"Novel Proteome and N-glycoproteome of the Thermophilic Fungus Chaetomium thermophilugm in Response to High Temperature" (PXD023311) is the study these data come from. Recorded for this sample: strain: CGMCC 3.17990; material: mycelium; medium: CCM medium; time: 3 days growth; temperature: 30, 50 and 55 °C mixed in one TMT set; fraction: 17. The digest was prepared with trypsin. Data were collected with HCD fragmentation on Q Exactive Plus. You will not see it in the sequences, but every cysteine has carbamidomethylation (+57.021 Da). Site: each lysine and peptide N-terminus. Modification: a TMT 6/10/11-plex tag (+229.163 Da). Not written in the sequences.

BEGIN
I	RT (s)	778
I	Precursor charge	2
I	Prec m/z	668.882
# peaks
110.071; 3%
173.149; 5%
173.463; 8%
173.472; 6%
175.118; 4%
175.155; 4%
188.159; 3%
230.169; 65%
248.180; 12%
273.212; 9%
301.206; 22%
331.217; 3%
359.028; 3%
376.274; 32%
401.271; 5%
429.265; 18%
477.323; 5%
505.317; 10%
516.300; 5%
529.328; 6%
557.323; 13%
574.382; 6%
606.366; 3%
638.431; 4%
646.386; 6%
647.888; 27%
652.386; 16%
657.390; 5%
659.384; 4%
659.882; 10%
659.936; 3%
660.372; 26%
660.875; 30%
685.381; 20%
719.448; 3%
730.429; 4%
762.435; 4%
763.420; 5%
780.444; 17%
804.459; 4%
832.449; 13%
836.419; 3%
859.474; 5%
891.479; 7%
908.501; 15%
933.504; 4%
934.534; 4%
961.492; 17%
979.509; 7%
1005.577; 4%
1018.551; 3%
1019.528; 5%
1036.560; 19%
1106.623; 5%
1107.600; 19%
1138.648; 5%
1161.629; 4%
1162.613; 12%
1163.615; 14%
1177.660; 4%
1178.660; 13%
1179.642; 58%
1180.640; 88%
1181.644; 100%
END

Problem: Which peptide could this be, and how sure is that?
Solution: AQQQFEK (99%)

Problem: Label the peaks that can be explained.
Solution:
376.27 → y1
505.32 → y2
652.39 → y3
780.44 → y4
908.50 → y5
1036.56 → y6
301.21 → b1
429.27 → b2
557.32 → b3
685.38 → b4
832.45 → b5
961.49 → b6
762.44 → y4-H2O
763.42 → y4-NH3
891.48 → y5-NH3
1018.55 → y6-H2O
1019.53 → y6-NH3
273.21 → a1
401.27 → a2
529.33 → a3
657.39 → a4
804.46 → a5
659.88 → p-H2O++
660.37 → p-NH3++
230.17 → cleaved tag
660.88 → p-NH3++ isotope

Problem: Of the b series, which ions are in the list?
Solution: b1, b2, b3, b4, b5 and b6.

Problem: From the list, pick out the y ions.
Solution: y1, y2, y3, y4, y5 and y6.